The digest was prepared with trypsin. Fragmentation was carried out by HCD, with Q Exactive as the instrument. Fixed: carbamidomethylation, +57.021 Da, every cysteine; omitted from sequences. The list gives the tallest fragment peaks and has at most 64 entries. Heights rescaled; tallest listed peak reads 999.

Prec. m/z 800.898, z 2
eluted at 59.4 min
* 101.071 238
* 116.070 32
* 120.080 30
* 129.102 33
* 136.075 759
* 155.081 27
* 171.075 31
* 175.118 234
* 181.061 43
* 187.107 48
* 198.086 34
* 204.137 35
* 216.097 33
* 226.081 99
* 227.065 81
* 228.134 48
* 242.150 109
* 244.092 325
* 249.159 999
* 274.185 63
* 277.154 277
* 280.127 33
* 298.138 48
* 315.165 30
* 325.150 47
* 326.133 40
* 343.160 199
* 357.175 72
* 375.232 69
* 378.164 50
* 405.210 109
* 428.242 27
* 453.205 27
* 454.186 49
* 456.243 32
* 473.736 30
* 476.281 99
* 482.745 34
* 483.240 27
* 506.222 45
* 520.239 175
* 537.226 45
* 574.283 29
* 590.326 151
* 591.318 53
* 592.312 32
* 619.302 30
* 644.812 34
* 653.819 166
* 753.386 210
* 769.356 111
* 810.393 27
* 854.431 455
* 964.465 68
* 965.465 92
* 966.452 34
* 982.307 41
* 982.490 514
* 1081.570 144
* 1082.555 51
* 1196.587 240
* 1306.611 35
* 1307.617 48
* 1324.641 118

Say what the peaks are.
175.118 is y(1) +R, 274.185 is y(2) +V, 375.232 is y(3) +T, 476.281 is y(4) +T, 590.326 is y(5) +N, 753.386 is y(6) +Y, 854.431 is y(7) +T, 982.490 is y(8) +Q, 1081.570 is y(9) +V, 1196.587 is y(10) +D, 1324.641 is y(11) +Q, 277.154 is b(2) +YI, 405.210 is b(3) +Q, 520.239 is b(4) +D, 619.302 is b(5) +V, 965.465 is y(8)-NH3, 482.745 is y(8)-H2O++, 483.240 is y(8)-NH3++, 1307.617 is y(11)-NH3, 653.819 is y(11)-H2O++, 249.159 is a(2), 198.086 is internal NT-H2O, 216.097 is internal NT, 228.134 is internal VQ, 242.150 is internal IQ, 244.092 is internal QD, 343.160 is internal QDV, 357.175 is internal IQD, 456.243 is internal IQDV, 101.071 is immonium Q, 136.075 is immonium Y

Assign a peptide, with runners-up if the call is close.
YIQDVQTYNTTVR 99%

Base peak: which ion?
m/z 249.159 corresponds to a(2), i.e. the first 2 residues (YI), charge 1+, minus CO.

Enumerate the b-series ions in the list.
b2, b3, b4 and b5.